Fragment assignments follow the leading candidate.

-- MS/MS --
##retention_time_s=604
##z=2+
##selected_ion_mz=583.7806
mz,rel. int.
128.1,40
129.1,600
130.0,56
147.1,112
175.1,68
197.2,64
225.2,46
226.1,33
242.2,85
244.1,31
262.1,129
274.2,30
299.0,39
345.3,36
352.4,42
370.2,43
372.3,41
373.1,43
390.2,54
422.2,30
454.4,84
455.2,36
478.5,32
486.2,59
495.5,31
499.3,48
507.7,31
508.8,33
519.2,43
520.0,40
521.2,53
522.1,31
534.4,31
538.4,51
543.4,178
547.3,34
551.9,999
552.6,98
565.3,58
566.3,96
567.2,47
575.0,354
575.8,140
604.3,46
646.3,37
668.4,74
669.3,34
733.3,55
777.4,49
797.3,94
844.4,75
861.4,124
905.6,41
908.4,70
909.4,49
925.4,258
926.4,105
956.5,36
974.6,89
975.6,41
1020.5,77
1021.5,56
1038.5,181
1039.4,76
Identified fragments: 129.1 (y_1-H2O); 575.0 (p-H2O^2); 925.4 (y_7); 1038.5 (y_8); 262.1 (y_2); 147.1 (y_1); 926.4 (y_7 isotope); 797.3 (y_6); 242.2 (b_2); 454.4 (y_7-H2O^2); 1039.4 (y_8 isotope); 668.4 (y_5); 908.4 (y_7-NH3); 390.2 (y_3); 521.2 (y_4); 909.4 (y_7-NH3 isotope); 777.4 (b_6); 499.3 (b_4); 225.2 (b_2-NH3); 370.2 (b_3); 373.1 (y_3-NH3); 352.4 (b_3-H2O); 646.3 (b_5); 669.3 (y_5 isotope); 244.1 (y_2-H2O)
Plausible peptides:
1. KIQEM[+15.9949]MQDK | 98%
Modifications: oxidation on M5
Chemical formula: C47H83N13O17S2
Intensity explained: 47%
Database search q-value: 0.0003
From protein: Membrane trafficking protein (Ccel_0358, B8I5S6)
Order not fixed by the main ion series: none

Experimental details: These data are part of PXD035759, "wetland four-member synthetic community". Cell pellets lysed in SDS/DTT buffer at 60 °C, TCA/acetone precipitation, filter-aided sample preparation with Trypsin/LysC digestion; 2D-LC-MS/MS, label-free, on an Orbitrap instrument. Recorded for this sample: organism: Ruminiclostridium cellulolyticum + Desulfovibrio vulgaris + Methanospirillum hungatei + Methanosaeta concilii; strain: H10 + Hildenborough + JF-1 + GP6; material: cells (quad-culture cell pellet); medium: modified VM medium with 10 g/L cellulose. Digested with trypsin. For these measurements the instrument was LTQ Orbitrap Elite and fragmentation was done by HCD. MS2 resolution: low (0.5 m/z tolerance).